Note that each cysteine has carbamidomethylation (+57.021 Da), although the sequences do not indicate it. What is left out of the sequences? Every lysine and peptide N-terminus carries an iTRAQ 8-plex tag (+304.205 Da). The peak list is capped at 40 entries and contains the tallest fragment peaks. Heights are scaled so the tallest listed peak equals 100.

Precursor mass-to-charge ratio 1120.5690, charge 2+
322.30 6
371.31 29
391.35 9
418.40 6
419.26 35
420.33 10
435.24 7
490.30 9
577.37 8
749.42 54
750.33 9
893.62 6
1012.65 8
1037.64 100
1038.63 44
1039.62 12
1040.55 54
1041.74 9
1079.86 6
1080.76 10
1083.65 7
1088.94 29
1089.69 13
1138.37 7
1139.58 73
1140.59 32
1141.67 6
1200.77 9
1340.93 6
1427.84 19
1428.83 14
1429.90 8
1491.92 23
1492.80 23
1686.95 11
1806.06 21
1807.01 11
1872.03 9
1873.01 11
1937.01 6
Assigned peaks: 322.30 -> y2 +M(ox)R; 435.24 -> y3 +I; 1200.77 -> y10; 1491.92 -> y13 +SGF; 419.26 -> b1 +N; 490.30 -> b2 +A; 577.37 -> b3 +S; 749.42 -> b5 +GD; 893.62 -> b7 +SG; 1040.55 -> b8 +F; 1139.58 -> b9 +V; 1806.06 -> b15; 418.40 -> y3-NH3; 1083.65 -> y9-H2O; 391.35 -> a1; 1012.65 -> a8; 420.33 -> b1 iso1; 750.33 -> b5 iso1; 1041.74 -> b8 iso1; 1140.59 -> b9 iso1; 1492.80 -> y13 iso1; 1807.01 -> b15 iso1
Peptide: NASGDSGFVPNNILDIM(ox)R (0.99)
Modifications: oxidation on M17 | Cleavages seen: 9 of 17 | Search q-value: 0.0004 | Observed mass: 2239.123 Da | Residues whose order the peaks leave open: G4-D5, S6-G7, P10-D15, M17-R18

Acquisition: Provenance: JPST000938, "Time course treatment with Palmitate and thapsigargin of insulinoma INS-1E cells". The analysed material came from Rattus rattus. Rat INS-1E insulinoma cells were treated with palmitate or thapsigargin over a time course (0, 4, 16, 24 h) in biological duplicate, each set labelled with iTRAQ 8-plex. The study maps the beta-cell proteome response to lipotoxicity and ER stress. Sample conditions: material: INS-1E insulinoma cells; strain: INS-1E. enzyme=trypsin. Instrument: LTQ Orbitrap Velos, CID. Low-resolution MS/MS; allow 0.5 m/z on fragment masses.